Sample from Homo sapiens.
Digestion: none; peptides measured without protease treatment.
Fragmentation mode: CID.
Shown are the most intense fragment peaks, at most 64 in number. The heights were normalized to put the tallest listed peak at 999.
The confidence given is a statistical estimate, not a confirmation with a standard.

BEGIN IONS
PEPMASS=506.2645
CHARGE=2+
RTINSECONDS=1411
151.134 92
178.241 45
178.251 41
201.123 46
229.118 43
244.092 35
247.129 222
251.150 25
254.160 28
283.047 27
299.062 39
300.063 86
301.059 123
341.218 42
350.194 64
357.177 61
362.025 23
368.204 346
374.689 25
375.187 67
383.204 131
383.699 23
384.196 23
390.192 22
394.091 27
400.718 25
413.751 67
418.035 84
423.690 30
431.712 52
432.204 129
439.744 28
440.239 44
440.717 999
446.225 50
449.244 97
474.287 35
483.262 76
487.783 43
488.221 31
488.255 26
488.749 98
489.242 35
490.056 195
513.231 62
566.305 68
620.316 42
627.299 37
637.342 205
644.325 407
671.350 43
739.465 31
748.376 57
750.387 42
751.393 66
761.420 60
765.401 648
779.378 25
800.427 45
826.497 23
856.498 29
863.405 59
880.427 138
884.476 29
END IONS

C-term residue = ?
Leucine or isoleucine, i.e. L/I.

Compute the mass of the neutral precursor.
1010.514 Da [(m/z − 1.00728) × 2].

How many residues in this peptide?
The peptide has 9 residues.

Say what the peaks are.
247.13  y2+
375.19  y3+
446.23  y4+
644.33  y6+
800.43  y7+
400.72  y7++
449.24  y8++
368.20  b3+
566.31  b5+
637.34  b6+
765.40  b7+
383.20  b7++
880.43  b8+
440.72  b8++
229.12  y2-H2O+
357.18  y3-H2O+
627.30  y6-NH3+
440.24  y8-H2O++
350.19  b3-H2O+
620.32  b6-NH3+
748.38  b7-NH3+
374.69  b7-NH3++
863.41  b8-NH3+
431.71  b8-H2O++
432.20  b8-NH3++
244.09  int. QD
254.16  int. PR
513.23  int. PTAQD

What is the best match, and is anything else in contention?
1. NPRPTAQDL (near certain)

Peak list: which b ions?
b3, b5, b6, b7 and b8.

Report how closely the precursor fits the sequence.
Referenced to the computed m/z of 506.2645, the error is -0.1 ppm.